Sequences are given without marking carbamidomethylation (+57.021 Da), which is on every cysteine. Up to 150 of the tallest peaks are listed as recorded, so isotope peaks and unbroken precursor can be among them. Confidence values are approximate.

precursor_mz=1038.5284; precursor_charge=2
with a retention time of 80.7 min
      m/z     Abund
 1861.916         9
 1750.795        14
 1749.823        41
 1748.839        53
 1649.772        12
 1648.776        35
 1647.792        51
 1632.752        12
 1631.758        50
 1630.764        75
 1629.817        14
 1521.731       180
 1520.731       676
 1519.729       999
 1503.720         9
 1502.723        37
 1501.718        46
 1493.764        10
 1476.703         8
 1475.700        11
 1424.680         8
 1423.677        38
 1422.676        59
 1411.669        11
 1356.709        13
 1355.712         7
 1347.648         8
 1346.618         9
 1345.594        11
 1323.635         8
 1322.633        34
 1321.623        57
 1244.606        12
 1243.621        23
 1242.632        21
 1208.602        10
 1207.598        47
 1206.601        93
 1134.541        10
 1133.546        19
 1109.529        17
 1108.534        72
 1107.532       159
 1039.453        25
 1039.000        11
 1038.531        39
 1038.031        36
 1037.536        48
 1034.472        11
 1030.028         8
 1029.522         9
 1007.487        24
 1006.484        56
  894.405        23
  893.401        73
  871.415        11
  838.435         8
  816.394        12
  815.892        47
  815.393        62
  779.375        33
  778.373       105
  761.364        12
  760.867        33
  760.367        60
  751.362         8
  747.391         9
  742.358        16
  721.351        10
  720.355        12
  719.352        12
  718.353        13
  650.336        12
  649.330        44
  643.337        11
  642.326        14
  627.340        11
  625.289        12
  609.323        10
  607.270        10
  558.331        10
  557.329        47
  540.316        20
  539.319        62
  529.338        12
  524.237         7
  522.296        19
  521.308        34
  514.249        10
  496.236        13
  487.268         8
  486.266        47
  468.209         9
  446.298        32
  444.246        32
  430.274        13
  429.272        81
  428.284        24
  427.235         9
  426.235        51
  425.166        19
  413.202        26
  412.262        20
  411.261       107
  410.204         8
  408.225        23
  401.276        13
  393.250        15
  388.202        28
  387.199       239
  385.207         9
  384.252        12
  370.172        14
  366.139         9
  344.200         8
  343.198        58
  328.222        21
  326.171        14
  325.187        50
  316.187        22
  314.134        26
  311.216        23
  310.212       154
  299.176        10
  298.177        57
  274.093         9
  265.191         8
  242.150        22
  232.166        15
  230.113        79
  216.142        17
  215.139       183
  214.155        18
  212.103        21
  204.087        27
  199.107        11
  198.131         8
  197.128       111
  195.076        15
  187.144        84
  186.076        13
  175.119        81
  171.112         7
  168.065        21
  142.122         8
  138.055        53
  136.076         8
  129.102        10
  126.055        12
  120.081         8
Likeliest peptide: LTLTQPTDVTLDEYVPDR
Confidence: near certain
Calculated mass: 2075.0423 Da
Backbone bonds with an ion: 15 of 17
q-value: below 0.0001
Protein's organism: Dicentrarchus labrax
Observed mass: 2075.042 Da
Order not shown by the fragments: L1-T2, P16-D17
Fragment assignments: 136.076 imm. Y | 171.112 PT-CO internal | 175.119 y1 | 187.144 a2 | 197.128 b2-H2O | 198.131 b2-H2O 13C | 199.107 PT internal | 212.103 TQ-H2O internal | 215.139 b2 | 216.142 b2 13C | 230.113 TQ internal | 298.177 TLT-H2O internal | 310.212 b3-H2O | 311.216 b3-H2O 13C | 314.134 PTD internal | 316.187 TLT internal | 325.187 LTQ-H2O internal | 328.222 b3 | 343.198 LTQ internal | 344.200 LTQ internal 13C | 370.172 y3-NH3 | 387.199 y3 | 388.202 y3 13C | 401.276 a4 | 411.261 b4-H2O | 412.262 b4-H2O 13C | 413.202 PTDV internal | 429.272 b4 | 430.274 b4 13C | 444.246 TLTQ internal | 486.266 y4 | 487.268 y4 13C | 514.249 PTDVT internal | 529.338 a5 | 539.319 b5-H2O | 557.329 b5 | 558.331 b5 13C | 649.330 y5 | 650.336 y5 13C | 751.362 y13-H2O++ | 760.367 y13++ | 760.867 y13++ 13C | 761.364 y13++ 13C2 | 778.373 y6 | 779.375 y6 13C | 815.393 y14-H2O++ | 815.892 y14-H2O++ 13C | 816.394 y14-H2O++ 13C2 | 893.401 y7 | 894.405 y7 13C | 1006.484 y8 | 1007.487 y8 13C | 1029.522 p-H2O++ | 1030.028 p-H2O++ 13C | 1038.531 p++ | 1107.532 y9 | 1108.534 y9 13C | 1109.529 y9 13C2 | 1206.601 y10 | 1207.598 y10 13C | 1208.602 y10 13C2 | 1321.623 y11 | 1322.633 y11 13C | 1323.635 y11 13C2 | 1422.676 y12 | 1423.677 y12 13C | 1424.680 y12 13C2 | 1501.718 y13-H2O | 1502.723 y13-H2O 13C | 1503.720 y13-H2O 13C2 | 1519.729 y13 | 1520.731 y13 13C | 1521.731 y13 13C2 | 1630.764 y14-NH3 | 1631.758 y14-NH3 13C | 1632.752 y14-NH3 13C2 | 1647.792 y14 | 1748.839 y15 | 1861.916 y16

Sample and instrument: The sample was sourced from Dicentrarchus labrax. Sample details: material: blood serum. Protease: trypsin. Source instrument: Orbitrap Exploris 480.